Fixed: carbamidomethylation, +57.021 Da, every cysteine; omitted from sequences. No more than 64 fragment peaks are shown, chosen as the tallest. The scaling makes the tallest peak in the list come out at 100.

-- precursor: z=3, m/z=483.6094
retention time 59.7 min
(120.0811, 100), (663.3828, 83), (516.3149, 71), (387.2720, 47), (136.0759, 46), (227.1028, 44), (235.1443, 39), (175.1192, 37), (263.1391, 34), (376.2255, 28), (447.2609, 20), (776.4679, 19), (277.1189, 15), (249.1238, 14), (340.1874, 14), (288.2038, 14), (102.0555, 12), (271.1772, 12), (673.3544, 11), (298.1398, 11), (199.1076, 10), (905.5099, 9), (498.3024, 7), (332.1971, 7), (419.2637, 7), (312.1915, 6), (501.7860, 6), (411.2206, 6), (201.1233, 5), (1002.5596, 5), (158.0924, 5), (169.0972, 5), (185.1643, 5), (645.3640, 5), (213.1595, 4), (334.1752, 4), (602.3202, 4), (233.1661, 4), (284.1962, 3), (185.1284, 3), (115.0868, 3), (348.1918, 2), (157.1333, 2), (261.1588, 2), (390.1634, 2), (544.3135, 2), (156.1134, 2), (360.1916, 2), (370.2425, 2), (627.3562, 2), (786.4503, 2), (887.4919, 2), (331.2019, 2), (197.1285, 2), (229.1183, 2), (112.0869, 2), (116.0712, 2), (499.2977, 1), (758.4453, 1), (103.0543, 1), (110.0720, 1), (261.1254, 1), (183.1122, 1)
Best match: YVLAPEIFEVLR
Match probability: 99%
Not ruled out: nothing close
Monoisotopic mass: 1447.8075 Da
Error: -0.8 ppm
Bonds covered: 10 of 11
Source protein: UTP--glucose-1-phosphate uridylyltransferase (galU, Q0RC10)
Location: 212-223
Species: Frankia alni
Neutral mass: 1447.806 Da
Peaks accounted for:
- 175.1192: y1+
- 288.2038: y2+
- 387.2720: y3+
- 516.3149: y4+
- 663.3828: y5+
- 332.1971: y5++
- 776.4679: y6+
- 905.5099: y7+
- 1002.5596: y8+
- 501.7860: y8++
- 263.1391: b2+
- 376.2255: b3+
- 447.2609: b4+
- 544.3135: b5+
- 673.3544: b6+
- 158.0924: y1-NH3+
- 271.1772: y2-NH3+
- 370.2425: y3-NH3+
- 498.3024: y4-H2O+
- 887.4919: y7-H2O+
- 235.1443: a2+
- 419.2637: a4+
- 645.3640: a6+
- 157.1333: internal-LA-CO
- 169.0972: internal-AP
- 185.1284: internal-LA
- 185.1643: internal-VL-CO
- 199.1076: internal-PE-CO
- 201.1233: internal-EV-CO
- 213.1595: internal-VL
- 227.1028: internal-PE
- 229.1183: internal-EV
- 233.1661: internal-IF-CO
- 249.1238: internal-FE-CO
- 261.1588: internal-IF
- 277.1189: internal-FE
- 284.1962: internal-VLA
- 298.1398: internal-APE
- 340.1874: internal-PEI
- 102.0555: imm E
- 112.0869: imm R-NH3
- 120.0811: imm F
- 136.0759: imm Y

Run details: The sample is from Frankia alni ACN14a. Recorded for this sample: strain: ACN14a. Protease used: trypsin. Measurements were performed with Q Exactive as the instrument.